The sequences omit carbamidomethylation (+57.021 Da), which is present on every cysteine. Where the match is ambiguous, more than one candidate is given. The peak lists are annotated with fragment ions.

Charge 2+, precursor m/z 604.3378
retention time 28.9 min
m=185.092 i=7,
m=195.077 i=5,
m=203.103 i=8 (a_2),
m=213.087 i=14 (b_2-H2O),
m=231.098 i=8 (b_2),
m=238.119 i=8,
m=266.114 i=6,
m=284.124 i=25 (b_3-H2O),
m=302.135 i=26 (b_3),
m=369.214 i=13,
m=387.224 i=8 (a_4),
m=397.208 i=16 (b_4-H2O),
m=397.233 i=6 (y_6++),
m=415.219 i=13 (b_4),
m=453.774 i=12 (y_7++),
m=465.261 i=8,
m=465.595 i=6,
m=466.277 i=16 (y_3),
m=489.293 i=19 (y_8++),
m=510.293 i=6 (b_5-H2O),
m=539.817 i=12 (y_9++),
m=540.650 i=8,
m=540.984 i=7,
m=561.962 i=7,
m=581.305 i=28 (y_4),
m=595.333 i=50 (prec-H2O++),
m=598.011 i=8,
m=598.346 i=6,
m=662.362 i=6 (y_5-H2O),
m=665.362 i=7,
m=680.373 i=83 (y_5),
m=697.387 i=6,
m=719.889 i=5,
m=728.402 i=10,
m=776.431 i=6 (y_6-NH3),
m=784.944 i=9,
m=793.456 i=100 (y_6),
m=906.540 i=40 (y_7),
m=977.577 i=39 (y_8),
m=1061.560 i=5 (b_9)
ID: ETALLVDRYK (confidence 0.99)
Molecular formula: C54H90N14O17
Monoisotopic mass: 1206.6608 Da
Precursor error: +0.2 ppm
Explained intensity: 81%
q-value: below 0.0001
Observed mass: 1206.661 Da
Order not shown by the fragments: R8-Y9

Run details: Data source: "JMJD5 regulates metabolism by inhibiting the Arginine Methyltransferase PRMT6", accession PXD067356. The study covers Homo sapiens and Mus musculus. The sample: genotype: JMJD5 catalytically dead mutant. Proteins were proteolysed with trypsin. Spectra were acquired by HCD fragmentation; the instrument was Orbitrap Fusion Lumos.